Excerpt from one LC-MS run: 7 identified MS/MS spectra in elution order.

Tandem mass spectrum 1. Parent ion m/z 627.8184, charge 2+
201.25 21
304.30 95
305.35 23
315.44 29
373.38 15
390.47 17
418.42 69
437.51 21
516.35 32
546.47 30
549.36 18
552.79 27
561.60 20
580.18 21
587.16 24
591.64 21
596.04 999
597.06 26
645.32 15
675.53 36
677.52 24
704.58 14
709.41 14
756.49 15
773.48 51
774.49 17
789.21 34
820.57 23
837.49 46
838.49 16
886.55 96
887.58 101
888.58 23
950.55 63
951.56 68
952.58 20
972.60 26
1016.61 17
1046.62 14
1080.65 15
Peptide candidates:
- [iTRAQ8plex]-IQEM[Oxidation]EER 0.90
Formula: C44[13C]7H87N14[15N]O19S
Bond coverage: 5 of 6
Neutral mass: 1253.622 Da
Peak labels: 304.30 is y2; 418.42 is b1; 546.47 is b2; 675.53 is b3; 837.49 is y6; 838.49 is y6+i; 951.56 is b5; 952.58 is b5+i; 1080.65 is b6

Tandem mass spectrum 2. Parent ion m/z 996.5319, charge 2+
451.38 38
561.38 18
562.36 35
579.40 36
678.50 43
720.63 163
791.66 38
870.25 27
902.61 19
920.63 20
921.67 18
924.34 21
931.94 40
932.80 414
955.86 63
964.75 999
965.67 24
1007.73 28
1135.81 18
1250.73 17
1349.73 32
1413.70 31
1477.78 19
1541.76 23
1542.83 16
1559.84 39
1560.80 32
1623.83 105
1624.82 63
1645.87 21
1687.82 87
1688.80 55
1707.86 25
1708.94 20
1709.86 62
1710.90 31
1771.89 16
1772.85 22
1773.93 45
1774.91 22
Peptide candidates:
- [Acetyl]-M[Oxidation]TM[Oxidation]DK[iTRAQ8plex]SELVQK[iTRAQ8plex] 0.90
Formula: C70[13C]14H146N20[15N]2O28S2
Bond coverage: 7 of 10
Neutral mass: 1991.049 Da
Peak labels: 451.38 is y1; 561.38 is y2-18; 562.36 is y2-17; 579.40 is y2; 678.50 is y3; 720.63 is y7(2+); 791.66 is y4; 902.61 is y5-18; 920.63 is y5; 1007.73 is y6; 1413.70 is b9; 1541.76 is b10; 1542.83 is b10+i

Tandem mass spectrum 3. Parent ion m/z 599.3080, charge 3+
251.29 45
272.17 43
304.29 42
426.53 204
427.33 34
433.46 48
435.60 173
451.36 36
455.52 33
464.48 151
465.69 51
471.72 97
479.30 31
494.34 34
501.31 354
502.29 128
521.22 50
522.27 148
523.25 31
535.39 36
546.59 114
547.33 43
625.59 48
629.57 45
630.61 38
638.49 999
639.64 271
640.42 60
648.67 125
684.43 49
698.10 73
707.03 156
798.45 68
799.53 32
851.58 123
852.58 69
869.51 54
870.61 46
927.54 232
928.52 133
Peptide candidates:
- [iTRAQ8plex]-TDYNEPGTIPSAAR 0.90
Formula: C70[13C]7H122N21[15N]O27
Bond coverage: 5 of 13
Neutral mass: 1794.902 Da
Peak labels: 251.29 is y5(2+); 435.60 is y9(2+); 464.48 is b5(2+); 501.31 is y5; 502.29 is y5+i; 521.22 is b2; 638.49 is y12(2+); 648.67 is b9(2+); 684.43 is b3; 798.45 is b4; 799.53 is b4+i; 869.51 is y9; 927.54 is b5; 928.52 is b5+i

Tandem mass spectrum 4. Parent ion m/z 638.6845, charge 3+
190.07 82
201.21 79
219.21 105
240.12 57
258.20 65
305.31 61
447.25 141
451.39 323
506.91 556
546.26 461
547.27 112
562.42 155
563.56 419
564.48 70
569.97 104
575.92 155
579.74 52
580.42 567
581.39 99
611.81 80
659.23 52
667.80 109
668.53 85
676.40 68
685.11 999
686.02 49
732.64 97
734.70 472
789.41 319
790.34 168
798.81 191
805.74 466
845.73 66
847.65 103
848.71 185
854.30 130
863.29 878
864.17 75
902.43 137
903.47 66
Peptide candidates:
- [Acetyl]-M[Oxidation]EQVNELK[iTRAQ8plex]EK[iTRAQ8plex] 0.99
Formula: C68[13C]14H140N20[15N]2O27S
Bond coverage: 8 of 9
Neutral mass: 1913.032 Da
Peak labels: 190.07 is b1; 447.25 is b3; 451.39 is y1; 506.91 is y3(2+); 546.26 is b4; 547.27 is b4+i; 562.42 is y2-18; 563.56 is y4(2+); 575.92 is y9(3+); 580.42 is y2; 581.39 is y2+i; 667.80 is b8(2+); 685.11 is y6(2+); 732.64 is b9(2+); 734.70 is y7(2+); 789.41 is b6; 790.34 is b6+i; 798.81 is y8(2+); 854.30 is y9-18(2+); 863.29 is y9(2+); 902.43 is b7; 903.47 is b7+i

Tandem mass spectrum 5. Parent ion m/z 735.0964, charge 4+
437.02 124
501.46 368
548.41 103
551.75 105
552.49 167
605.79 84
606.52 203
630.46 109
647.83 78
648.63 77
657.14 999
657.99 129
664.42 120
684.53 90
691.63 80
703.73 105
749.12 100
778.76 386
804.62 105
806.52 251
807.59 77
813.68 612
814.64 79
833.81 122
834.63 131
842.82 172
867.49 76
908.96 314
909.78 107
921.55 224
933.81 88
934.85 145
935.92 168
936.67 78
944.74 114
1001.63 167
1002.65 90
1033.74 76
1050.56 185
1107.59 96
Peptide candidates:
- [iTRAQ8plex]-TEEAADEGM[Oxidation]QNEPLTPGYHGFPAR 0.90
Formula: C119[13C]7H189N34[15N]O44S
Bond coverage: 10 of 23
Neutral mass: 2936.356 Da
Peak labels: 501.46 is y9(2+); 647.83 is y12-18(2+); 657.14 is y12(2+); 664.42 is b3; 684.53 is y6; 778.76 is y14(2+); 804.62 is b12-18(2+); 806.52 is b5; 807.59 is b5+i; 813.68 is b12(2+); 842.82 is y15(2+); 921.55 is b6; 944.74 is y17(2+); 1001.63 is y9; 1002.65 is y9+i; 1050.56 is b7; 1107.59 is b8

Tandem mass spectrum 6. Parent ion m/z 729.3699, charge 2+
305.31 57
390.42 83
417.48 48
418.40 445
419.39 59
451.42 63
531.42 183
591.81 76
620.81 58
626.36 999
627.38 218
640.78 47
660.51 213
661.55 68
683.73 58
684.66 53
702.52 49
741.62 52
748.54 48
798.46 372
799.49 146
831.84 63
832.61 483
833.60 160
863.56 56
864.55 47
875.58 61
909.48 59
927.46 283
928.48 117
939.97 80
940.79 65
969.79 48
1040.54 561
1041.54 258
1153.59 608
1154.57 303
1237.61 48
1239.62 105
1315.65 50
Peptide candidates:
- [iTRAQ8plex]-LLEGDGC[Carbamidomethyl]FSR 0.99
Formula: C55[13C]7H100N17[15N]O20S
Bond coverage: 4 of 9
Neutral mass: 1456.725 Da
Peak labels: 390.42 is a1; 418.40 is b1; 419.39 is b1+i; 531.42 is b2; 626.36 is y5; 627.38 is y5+i; 660.51 is b3; 661.55 is b3+i; 798.46 is y7; 799.49 is y7+i; 832.61 is b5; 833.60 is b5+i; 909.48 is y8-18; 927.46 is y8; 928.48 is y8+i; 1040.54 is y9; 1041.54 is y9+i

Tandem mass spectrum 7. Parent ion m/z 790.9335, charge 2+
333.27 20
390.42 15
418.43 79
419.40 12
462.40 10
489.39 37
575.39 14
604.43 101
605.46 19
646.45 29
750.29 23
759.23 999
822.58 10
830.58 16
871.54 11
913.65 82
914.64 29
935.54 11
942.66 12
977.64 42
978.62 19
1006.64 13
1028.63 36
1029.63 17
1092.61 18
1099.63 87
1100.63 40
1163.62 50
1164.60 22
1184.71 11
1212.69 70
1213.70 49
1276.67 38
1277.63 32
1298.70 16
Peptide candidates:
- [iTRAQ8plex]-LADM[Oxidation]ALALESAR 0.99
Formula: C60[13C]7H117N18[15N]O22S
Bond coverage: 6 of 11
Neutral mass: 1579.852 Da
Peak labels: 333.27 is y3; 390.42 is a1; 418.43 is b1; 419.40 is b1+i; 489.39 is b2; 575.39 is y5; 604.43 is b3; 605.46 is b3+i; 646.45 is y6; 977.64 is y9; 1006.64 is b7; 1163.62 is y11; 1164.60 is y11+i

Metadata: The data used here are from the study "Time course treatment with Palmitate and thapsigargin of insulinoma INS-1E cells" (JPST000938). Sample: Rattus rattus. Conditions of this sample: material: INS-1E insulinoma cells; strain: INS-1E. The digestion used trypsin. MS2 spectra: CID, acquired on LTQ Orbitrap Velos. Fragment m/z values are accurate only to about 0.5.